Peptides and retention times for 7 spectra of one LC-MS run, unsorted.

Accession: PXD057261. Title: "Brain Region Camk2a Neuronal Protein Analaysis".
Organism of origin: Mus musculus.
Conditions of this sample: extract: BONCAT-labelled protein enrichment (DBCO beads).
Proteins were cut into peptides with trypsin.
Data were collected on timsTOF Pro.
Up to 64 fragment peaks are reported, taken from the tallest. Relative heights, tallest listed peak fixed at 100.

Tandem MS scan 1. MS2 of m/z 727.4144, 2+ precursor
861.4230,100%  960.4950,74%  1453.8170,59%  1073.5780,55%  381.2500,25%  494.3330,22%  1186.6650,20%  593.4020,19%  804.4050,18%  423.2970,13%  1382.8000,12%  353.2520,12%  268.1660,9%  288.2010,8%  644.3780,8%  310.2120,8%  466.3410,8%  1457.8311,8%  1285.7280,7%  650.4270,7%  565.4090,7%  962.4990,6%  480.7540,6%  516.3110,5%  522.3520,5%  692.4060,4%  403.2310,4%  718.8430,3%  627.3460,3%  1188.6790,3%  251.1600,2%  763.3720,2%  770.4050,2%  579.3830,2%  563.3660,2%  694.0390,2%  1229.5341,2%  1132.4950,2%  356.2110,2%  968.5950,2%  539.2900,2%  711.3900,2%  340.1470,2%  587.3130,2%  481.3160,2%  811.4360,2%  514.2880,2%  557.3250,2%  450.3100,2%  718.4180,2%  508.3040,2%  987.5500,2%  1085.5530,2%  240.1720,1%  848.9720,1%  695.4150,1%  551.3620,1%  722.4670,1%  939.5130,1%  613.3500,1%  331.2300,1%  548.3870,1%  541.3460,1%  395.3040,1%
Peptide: APVILVGC[Carbamidomethyl]QLDLR
Confidence in the match: 99%
Lower-ranked matches: none
Fragment annotation: 288.2010 is y2, 403.2310 is y3, 516.3110 is y4, 644.3780 is y5, 804.4050 is y6, 861.4230 is y7, 960.4950 is y8, 480.7540 is y8^2+, 1073.5780 is y9, 1186.6650 is y10, 1285.7280 is y11, 1382.8000 is y12, 268.1660 is b3, 381.2500 is b4, 494.3330 is b5, 593.4020 is b6, 650.4270 is b7, 627.3460 is y5-NH3, 240.1720 is a3, 466.3410 is a5, 565.4090 is a6, 718.4180 is precursor-H2O^2+, 1453.8170 is precursor, 310.2120 is int. PVI, 423.2970 is int. PVIL, 579.3830 is int. PVILVG
RT (min): 24.4

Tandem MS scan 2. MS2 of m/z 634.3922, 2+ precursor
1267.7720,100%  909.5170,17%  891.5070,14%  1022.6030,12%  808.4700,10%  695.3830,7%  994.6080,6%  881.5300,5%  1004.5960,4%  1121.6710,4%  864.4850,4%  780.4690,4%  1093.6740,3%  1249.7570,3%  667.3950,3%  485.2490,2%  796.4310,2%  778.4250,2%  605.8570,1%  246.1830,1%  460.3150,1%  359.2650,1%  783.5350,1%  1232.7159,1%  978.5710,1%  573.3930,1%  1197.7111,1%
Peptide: AQREPLLTLVK
Confidence in the match: 99%
Lower-ranked matches: none
Fragment annotation: 246.1830 is y2, 359.2650 is y3, 460.3150 is y4, 573.3930 is y5, 783.5350 is y7, 485.2490 is b4, 695.3830 is b6, 808.4700 is b7, 909.5170 is b8, 1022.6030 is b9, 1121.6710 is b10, 891.5070 is b8-H2O, 1004.5960 is b9-H2O, 667.3950 is a6, 994.6080 is a9, 1093.6740 is a10, 1267.7720 is precursor
RT (min): 17.9

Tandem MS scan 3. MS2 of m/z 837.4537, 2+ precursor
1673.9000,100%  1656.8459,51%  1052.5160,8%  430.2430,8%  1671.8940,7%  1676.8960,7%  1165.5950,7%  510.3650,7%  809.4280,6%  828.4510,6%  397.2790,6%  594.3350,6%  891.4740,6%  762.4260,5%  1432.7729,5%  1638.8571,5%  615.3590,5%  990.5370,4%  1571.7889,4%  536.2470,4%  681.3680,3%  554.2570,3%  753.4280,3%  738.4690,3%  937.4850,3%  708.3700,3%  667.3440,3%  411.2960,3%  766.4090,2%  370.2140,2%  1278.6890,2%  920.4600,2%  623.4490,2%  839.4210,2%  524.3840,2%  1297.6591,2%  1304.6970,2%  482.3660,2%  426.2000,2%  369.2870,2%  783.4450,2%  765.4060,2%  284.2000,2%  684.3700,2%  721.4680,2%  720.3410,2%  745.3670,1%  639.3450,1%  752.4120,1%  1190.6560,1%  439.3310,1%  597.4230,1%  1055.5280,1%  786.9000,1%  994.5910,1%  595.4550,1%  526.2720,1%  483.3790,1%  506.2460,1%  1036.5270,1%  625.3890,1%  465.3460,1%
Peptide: QLQNSLVEFGKPWK
Confidence in the match: 99%
Lower-ranked matches: none
Fragment annotation: 430.2430 is y3, 615.3590 is y5, 762.4260 is y6, 891.4740 is y7, 990.5370 is y8, 1190.6560 is y10, 1304.6970 is y11, 1432.7729 is y12, 370.2140 is b3, 684.3700 is b6, 783.4450 is b7, 708.3700 is y12-NH3^2+, 554.2570 is b5-NH3, 667.3440 is b6-NH3, 766.4090 is b7-NH3, 828.4510 is precursor-H2O^2+, 1673.9000 is precursor
Probable second peptide in the scan: VALLLLDQGASPHAAAK [z=2] - 397.2790 is b4, 510.3650 is b5, 594.3350 is y6, 623.4490 is b6, 681.3680 is y7, 809.4280 is y9, 937.4850 is y10, 994.5910 is b10, 1052.5160 is y11, 1165.5950 is y12
RT (min): 20.5

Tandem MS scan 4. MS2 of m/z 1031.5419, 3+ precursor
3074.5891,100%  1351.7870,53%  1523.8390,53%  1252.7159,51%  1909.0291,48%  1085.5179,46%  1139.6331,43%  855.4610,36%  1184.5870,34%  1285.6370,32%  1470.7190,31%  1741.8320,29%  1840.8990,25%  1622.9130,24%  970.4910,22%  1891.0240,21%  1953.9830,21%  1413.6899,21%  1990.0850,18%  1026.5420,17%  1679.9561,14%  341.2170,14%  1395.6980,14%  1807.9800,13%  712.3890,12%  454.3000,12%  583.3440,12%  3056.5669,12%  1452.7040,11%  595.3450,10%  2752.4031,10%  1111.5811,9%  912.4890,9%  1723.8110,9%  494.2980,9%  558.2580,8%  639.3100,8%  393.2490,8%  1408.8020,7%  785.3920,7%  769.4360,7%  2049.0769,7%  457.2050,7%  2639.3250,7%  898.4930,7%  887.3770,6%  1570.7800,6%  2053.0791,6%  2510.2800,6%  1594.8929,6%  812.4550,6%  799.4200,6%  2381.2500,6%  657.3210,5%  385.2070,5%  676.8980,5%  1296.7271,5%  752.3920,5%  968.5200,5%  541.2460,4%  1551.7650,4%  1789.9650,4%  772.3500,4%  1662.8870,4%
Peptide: NIILEEGKEILVGDVGQTVDDPYTTFVK
Confidence in the match: 99%
Lower-ranked matches: none
Fragment annotation: 393.2490 is y3, 494.2980 is y4, 595.3450 is y5, 855.4610 is y7, 970.4910 is y8, 1085.5179 is y9, 1184.5870 is y10, 1285.6370 is y11, 1413.6899 is y12, 1470.7190 is y13, 785.3920 is y14^2+, 1741.8320 is y16, 1840.8990 is y17, 1953.9830 is y18, 2381.2500 is y22, 2510.2800 is y23, 2639.3250 is y24, 2752.4031 is y25, 341.2170 is b3, 454.3000 is b4, 583.3440 is b5, 712.3890 is b6, 1026.5420 is b9, 1139.6331 is b10, 1252.7159 is b11, 1351.7870 is b12, 1408.8020 is b13, 1523.8390 is b14, 1622.9130 is b15, 1807.9800 is b17, 1909.0291 is b18, 1452.7040 is y13-H2O, 1551.7650 is y14-H2O, 1723.8110 is y16-H2O, 2049.0769 is y19-H2O, 752.3920 is b7-NH3, 1662.8870 is b16-NH3, 1789.9650 is b17-H2O, 1891.0240 is b18-H2O, 1990.0850 is b19-H2O, 385.2070 is int. LVGD
RT (min): 29.0

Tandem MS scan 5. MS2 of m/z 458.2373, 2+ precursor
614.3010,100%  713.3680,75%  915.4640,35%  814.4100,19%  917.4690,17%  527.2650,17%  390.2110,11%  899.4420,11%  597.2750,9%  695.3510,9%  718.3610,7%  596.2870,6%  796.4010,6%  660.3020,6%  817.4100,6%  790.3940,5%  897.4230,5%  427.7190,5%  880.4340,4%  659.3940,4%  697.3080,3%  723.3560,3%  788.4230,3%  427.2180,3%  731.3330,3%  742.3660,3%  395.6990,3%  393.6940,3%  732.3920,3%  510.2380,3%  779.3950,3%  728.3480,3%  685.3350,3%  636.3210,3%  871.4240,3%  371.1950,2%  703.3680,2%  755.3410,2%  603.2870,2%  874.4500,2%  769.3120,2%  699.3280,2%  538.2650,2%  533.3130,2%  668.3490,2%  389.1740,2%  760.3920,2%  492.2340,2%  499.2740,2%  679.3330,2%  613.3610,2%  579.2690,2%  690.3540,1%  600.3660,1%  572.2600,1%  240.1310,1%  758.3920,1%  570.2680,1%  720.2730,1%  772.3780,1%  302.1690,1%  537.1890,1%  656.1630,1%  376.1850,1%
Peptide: TTVSHNTR
Confidence in the match: 99%
Lower-ranked matches: none
Fragment annotation: 390.2110 is y3, 527.2650 is y4, 614.3010 is y5, 713.3680 is y6, 814.4100 is y7, 302.1690 is b3, 510.2380 is y4-NH3, 596.2870 is y5-H2O, 597.2750 is y5-NH3, 695.3510 is y6-H2O, 796.4010 is y7-H2O, 371.1950 is b4-H2O, 915.4640 is precursor
RT (min): 0.6

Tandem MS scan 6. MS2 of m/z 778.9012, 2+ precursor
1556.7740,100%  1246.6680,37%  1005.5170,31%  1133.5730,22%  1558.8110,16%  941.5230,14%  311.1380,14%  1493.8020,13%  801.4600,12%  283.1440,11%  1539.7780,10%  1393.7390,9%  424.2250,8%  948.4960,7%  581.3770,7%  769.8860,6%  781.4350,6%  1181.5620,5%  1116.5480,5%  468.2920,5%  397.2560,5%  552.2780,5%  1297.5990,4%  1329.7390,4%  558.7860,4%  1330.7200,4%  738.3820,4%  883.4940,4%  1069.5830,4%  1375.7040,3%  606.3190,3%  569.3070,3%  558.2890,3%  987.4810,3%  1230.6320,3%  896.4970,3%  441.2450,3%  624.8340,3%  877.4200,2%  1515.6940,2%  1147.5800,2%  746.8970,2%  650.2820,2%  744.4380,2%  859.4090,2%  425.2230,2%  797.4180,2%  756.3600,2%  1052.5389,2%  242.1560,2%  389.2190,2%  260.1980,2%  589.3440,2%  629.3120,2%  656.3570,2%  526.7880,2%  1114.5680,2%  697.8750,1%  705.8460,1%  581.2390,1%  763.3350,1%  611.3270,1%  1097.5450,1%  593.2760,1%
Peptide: YFLQGM[Oxidation]GYIAHLK
Confidence in the match: 99%
Lower-ranked matches: none
Fragment annotation: 260.1980 is y2, 397.2560 is y3, 468.2920 is y4, 581.3770 is y5, 744.4380 is y6, 801.4600 is y7, 948.4960 is y8, 1005.5170 is y9, 1133.5730 is y10, 1246.6680 is y11, 1393.7390 is y12, 311.1380 is b2, 424.2250 is b3, 552.2780 is b4, 1297.5990 is b11, 705.8460 is b12^2+, 941.5230 is y9-CH4SO, 1069.5830 is y10-CH4SO, 1116.5480 is y10-NH3, 283.1440 is a2, 746.8970 is precursor-CH4SO^2+, 769.8860 is precursor-H2O^2+, 389.2190 is int. FLQ
RT (min): 19.1

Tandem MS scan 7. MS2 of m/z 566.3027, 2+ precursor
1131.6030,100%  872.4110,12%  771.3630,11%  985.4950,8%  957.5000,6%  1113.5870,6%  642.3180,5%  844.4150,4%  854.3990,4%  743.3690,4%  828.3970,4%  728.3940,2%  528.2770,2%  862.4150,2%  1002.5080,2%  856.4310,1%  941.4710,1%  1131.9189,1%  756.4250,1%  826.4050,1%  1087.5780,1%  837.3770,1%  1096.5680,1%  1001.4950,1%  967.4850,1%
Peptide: LREENETLK
Confidence in the match: 99%
Lower-ranked matches: none
Fragment annotation: 862.4150 is y7, 528.2770 is b4, 642.3180 is b5, 771.3630 is b6, 872.4110 is b7, 985.4950 is b8, 1001.4950 is y8-NH3, 854.3990 is b7-H2O, 967.4850 is b8-H2O, 743.3690 is a6, 844.4150 is a7, 957.5000 is a8, 1131.6030 is precursor
RT (min): 6.7